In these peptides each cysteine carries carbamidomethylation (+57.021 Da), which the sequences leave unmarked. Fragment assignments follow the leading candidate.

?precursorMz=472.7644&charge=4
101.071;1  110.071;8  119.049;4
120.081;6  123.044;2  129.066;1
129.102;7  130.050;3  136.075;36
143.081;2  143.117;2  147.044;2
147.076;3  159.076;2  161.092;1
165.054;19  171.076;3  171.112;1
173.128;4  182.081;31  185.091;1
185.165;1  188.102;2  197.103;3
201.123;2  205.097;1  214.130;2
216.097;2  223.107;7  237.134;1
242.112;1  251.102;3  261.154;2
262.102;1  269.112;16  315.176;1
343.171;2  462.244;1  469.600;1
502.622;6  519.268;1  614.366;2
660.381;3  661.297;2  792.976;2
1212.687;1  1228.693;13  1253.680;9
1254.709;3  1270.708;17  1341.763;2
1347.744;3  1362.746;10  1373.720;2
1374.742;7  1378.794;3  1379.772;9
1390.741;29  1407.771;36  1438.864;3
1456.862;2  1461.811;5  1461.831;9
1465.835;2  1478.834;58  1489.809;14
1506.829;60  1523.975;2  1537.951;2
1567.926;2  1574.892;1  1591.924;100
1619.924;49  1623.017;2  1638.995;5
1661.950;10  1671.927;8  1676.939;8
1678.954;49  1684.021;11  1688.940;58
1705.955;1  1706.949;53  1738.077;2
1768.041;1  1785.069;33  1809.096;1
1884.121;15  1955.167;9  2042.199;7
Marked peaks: 182.081 -> y1; 269.112 -> y2; 614.366 -> y10²⁺; 1341.763 -> y11; 214.130 -> b2; 343.171 -> b3; 661.297 -> b6; 1270.708 -> b11; 1407.771 -> b12; 1506.829 -> b13; 1619.924 -> b14; 1706.949 -> b15; 251.102 -> y2-H2O; 197.103 -> b2-NH3; 1253.680 -> b11-NH3; 1390.741 -> b12-NH3; 1489.809 -> b13-NH3; 1688.940 -> b15-H2O; 315.176 -> a3; 1379.772 -> a12; 1478.834 -> a13; 1591.924 -> a14; 1678.954 -> a15; 173.128 -> internal IS-CO; 201.123 -> internal IS; 205.097 -> internal FG; 237.134 -> internal HV; 110.071 -> imm. H; 120.081 -> imm. F; 136.075 -> imm. Y
Call: GREFGNLARIRHVISY
Est. probability: 99%
Close rivals: none close
Mods: none; Molecular formula: C84H134N28O22; Calculated mass: 1887.0227 Da; Error: +3.0 ppm; Matched intensity: 71%; Bonds covered: 9 of 15; Source protein: Cytochrome b-c1 complex subunit 8 (Uqcrq, Q9CQ69); Position in protein: 2-17; Precursor neutral mass: 1887.028 Da; Order not shown by the fragments: G1-R2, F4-G5, L7-R11

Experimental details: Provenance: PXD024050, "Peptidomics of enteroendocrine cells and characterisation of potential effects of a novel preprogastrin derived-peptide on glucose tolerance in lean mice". The sample derives from Mus musculus. The workflow contained no protease digestion step. These spectra were measured on Q Exactive.